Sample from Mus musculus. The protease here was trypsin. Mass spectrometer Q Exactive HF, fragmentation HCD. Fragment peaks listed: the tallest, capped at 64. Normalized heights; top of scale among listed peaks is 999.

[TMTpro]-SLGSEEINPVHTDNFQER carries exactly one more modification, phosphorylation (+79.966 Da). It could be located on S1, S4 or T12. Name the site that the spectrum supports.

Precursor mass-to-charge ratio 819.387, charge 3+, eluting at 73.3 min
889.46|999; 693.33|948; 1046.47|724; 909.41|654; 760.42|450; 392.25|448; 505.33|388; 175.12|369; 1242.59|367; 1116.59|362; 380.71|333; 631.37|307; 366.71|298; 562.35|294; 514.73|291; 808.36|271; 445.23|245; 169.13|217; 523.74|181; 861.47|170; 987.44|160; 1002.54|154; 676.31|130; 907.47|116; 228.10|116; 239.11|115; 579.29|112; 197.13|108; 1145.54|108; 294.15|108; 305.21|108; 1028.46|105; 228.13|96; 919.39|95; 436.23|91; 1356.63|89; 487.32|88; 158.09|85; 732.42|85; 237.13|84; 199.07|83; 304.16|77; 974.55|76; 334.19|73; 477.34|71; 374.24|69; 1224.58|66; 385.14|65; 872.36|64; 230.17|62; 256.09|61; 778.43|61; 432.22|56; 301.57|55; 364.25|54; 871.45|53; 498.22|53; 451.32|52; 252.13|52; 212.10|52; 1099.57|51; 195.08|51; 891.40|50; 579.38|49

For b1 at 392.25, b2 at 505.33 and b3 at 562.35, S4 gives a match and placement on S1 gives none. There is a fit between y7 at 909.41, y8 at 1046.47 and y10 at 1242.59 and S4, and none between y7 at 909.41, y8 at 1046.47 and y10 at 1242.59 and T12. The modification is placed on S4, which gives [TMTpro]-SLGS[Phospho]EEINPVHTDNFQER.

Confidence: 0.99
Peak labels:
| m/z | ion |
|---|---|
| 158.09 | y1-NH3 |
| 169.13 | internal PV-CO |
| 175.12 | y1 |
| 197.13 | internal PV |
| 212.10 | internal NP |
| 228.13 | internal IN |
| 237.13 | internal VH |
| 239.11 | internal HT |
| 304.16 | y2 |
| 305.21 | tag ion |
| 334.19 | internal PVH |
| 364.25 | a1 |
| 392.25 | b1 |
| 432.22 | y3 |
| 477.34 | a2 |
| 487.32 | b2-H2O |
| 505.33 | b2 |
| 514.73 | y8-H2O++ |
| 523.74 | y8++ |
| 562.35 | b3 |
| 579.29 | y4 |
| 631.37 | b4-H3PO4 |
| 676.31 | y5-NH3 |
| 693.33 | y5 |
| 760.42 | b5-H3PO4 |
| 808.36 | y6 |
| 889.46 | b6-H3PO4 |
| 891.40 | y7-H2O |
| 909.41 | y7 |
| 987.44 | b6 |
| 1002.54 | b7-H3PO4 |
| 1028.46 | y8-H2O |
| 1046.47 | y8 |
| 1116.59 | b8-H3PO4 |
| 1145.54 | y9 |
| 1224.58 | y10-H2O |
| 1242.59 | y10 |
| 1356.63 | y11 |